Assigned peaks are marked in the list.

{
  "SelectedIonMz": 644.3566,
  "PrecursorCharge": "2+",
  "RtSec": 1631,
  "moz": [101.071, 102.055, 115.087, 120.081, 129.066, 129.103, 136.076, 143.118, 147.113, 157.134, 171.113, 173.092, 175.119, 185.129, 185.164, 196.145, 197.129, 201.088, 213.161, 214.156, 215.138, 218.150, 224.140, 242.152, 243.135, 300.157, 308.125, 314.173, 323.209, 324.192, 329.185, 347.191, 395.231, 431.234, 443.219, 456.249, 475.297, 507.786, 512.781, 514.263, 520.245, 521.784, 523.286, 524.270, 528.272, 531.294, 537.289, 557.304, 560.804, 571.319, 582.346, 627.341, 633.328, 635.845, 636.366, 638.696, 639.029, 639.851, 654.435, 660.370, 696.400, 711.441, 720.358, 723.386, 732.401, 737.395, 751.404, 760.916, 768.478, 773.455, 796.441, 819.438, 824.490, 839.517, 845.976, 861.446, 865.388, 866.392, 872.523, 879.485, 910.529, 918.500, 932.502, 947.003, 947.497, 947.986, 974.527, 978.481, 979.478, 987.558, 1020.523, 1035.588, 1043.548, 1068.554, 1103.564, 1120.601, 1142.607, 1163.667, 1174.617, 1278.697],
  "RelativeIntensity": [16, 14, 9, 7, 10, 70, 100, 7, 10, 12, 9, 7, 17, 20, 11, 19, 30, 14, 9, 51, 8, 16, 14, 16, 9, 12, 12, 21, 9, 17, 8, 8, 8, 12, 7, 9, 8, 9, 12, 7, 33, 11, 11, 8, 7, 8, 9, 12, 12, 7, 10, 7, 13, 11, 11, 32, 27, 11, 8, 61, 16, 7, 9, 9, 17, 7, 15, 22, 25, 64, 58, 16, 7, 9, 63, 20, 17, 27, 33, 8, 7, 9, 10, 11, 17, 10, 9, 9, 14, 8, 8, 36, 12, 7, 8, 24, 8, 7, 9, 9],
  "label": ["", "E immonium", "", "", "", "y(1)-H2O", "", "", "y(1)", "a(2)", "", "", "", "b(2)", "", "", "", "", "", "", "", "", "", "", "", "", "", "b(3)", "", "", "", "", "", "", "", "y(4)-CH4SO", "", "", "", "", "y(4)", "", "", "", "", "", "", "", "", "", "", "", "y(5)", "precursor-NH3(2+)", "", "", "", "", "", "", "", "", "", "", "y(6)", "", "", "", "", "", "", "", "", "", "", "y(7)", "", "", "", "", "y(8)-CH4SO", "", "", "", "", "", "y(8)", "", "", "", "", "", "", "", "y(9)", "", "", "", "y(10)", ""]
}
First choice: IAELEVLPM(ox)EK (90%)
Chemical formula: C57H98N12O19S; Precursor error: +15.1 ppm; Matched intensity: 17%; Bond coverage: 8 of 10; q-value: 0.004; Precursor neutral mass: 1286.699 Da
Probable co-eluting peptide: QIVAELDKYVIGQKEAK (3+), giving y(2) 218.15, b(2) 242.15, y(3) 347.19, y(6) 660.37, y(7) 773.46, y(8) 872.52, y(9) 1035.59

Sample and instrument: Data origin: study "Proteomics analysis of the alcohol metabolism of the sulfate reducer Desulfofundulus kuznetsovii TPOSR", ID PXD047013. In terms of species, the sample is from Desulfofundulus sp. TPOSR. Experimental condition: strain: TPOSR (DSM 110707); genome: GCF_011393055.1; material: cells; treatment: lactate (20 mM) as electron donor; time: mid-exponential phase. Digestion enzyme: trypsin. Spectra were recorded on Orbitrap Exploris 480 using HCD fragmentation.